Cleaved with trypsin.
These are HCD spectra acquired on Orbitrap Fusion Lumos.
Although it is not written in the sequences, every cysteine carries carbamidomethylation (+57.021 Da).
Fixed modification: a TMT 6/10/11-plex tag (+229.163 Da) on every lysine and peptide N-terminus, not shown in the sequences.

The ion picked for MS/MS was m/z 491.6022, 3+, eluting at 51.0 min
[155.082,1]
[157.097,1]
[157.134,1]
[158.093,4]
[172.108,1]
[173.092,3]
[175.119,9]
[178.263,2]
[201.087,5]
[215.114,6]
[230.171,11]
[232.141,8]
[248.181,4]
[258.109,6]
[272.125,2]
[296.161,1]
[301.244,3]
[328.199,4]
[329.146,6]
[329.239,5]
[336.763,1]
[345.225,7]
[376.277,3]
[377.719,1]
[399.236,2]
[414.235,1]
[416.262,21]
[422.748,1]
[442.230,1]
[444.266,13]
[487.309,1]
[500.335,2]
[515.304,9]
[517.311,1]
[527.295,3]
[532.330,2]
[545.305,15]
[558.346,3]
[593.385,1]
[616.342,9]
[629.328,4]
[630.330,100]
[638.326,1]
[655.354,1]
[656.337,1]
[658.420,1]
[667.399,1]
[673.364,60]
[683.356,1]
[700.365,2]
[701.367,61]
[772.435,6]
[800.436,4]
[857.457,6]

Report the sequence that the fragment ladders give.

Precursor m/z 491.6022, charge 3+, neutral mass 1471.785 Da.

y series (read from the C-terminus; start 19.018, water plus a proton):
y1 175.119: +156.101 = R
y2 232.141: +57.022 = G
y3 345.225: +113.084 = L/I
y4 416.262: +71.037 = A
y5 545.305: +129.043 = E
y6 616.342: +71.037 = A
y7 673.364: +57.022 = G
y8 772.435: +99.071 = V
Spacing between the final y ion and MH+: 700.36 = an unassigned stretch

b series, reading in from the N-terminus, initial value a proton (1.007):
b1 329.239: +328.232 = V with the terminal +229.16
b2 444.266: +115.027 = maybe D
b3 515.304: +71.038 = A
b4 630.330: +115.026 = D
b5 701.367: +71.037 = A
b6 800.436: +99.069 = V
b7 857.457: +57.021 = G

These singly charged ions give only part of the sequence: V[115.027 Da]ADAVGAEALGR. Mass does not tell L from I, so L stands for either.

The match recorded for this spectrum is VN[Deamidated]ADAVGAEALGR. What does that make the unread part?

The gap of 115.027 is N[Deamidated], calculated 115.027.
The whole peptide comes to 1471.783 Da, against 1471.785 measured.

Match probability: 0.99
Fragment annotation: {"157.097": "int VG", "158.093": "y1-NH3", "173.092": "int AE-CO", "175.119": "y1", "201.087": "int AE", "215.114": "y2-NH3", "230.171": "cleaved tag", "232.141": "y2", "258.109": "int ADA", "272.125": "int AEA", "301.244": "a1", "328.199": "y3-NH3", "329.146": "int GAEA", "329.239": "b1", "345.225": "y3", "399.236": "y4-NH3", "416.262": "y4", "444.266": "b2", "487.309": "a3", "515.304": "b3", "527.295": "y5-H2O", "545.305": "y5", "616.342": "y6", "630.330": "b4", "655.354": "y7-H2O", "656.337": "y7-NH3", "673.364": "y7", "683.356": "b5-H2O", "701.367": "b5", "772.435": "y8", "800.436": "b6", "857.457": "b7"}